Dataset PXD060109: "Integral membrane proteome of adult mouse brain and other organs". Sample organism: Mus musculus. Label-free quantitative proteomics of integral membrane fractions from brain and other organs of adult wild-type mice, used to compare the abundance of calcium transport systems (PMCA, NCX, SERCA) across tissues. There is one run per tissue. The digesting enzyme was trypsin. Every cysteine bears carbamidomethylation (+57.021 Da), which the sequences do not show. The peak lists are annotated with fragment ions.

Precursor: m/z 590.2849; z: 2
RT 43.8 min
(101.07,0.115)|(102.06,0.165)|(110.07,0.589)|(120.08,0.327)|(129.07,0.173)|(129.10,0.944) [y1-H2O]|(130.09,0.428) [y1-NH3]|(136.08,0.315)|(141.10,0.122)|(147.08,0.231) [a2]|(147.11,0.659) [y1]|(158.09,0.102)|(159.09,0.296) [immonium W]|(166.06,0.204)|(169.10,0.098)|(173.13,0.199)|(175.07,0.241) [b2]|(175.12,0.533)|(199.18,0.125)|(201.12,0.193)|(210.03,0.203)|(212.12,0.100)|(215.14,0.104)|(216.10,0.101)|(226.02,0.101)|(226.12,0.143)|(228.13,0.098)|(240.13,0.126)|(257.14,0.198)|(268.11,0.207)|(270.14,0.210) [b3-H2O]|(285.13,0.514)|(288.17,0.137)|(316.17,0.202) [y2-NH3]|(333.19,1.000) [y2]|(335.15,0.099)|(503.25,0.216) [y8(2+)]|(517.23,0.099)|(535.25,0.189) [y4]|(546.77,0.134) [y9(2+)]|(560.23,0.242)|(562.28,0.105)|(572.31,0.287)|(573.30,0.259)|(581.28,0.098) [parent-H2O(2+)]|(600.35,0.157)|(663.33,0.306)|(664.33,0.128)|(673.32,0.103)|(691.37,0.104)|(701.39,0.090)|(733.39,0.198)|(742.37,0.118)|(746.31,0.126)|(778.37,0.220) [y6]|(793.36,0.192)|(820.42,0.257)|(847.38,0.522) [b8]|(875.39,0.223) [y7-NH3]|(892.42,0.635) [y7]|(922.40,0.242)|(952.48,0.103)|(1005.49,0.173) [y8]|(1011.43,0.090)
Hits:
1. SSINDKSDWK: high, 99%
Molecular formula: C50H78N14O19 | Bond coverage: 7 of 9 | Protein match: Unconventional myosin-Ic (Myo1c, Q9WTI7) | Protein positions: 276-285 | Protein's organism: Mus musculus | Peptide ends: one end was not made by the enzyme | Order not fixed by the main ion series: D5-K6, S7-D8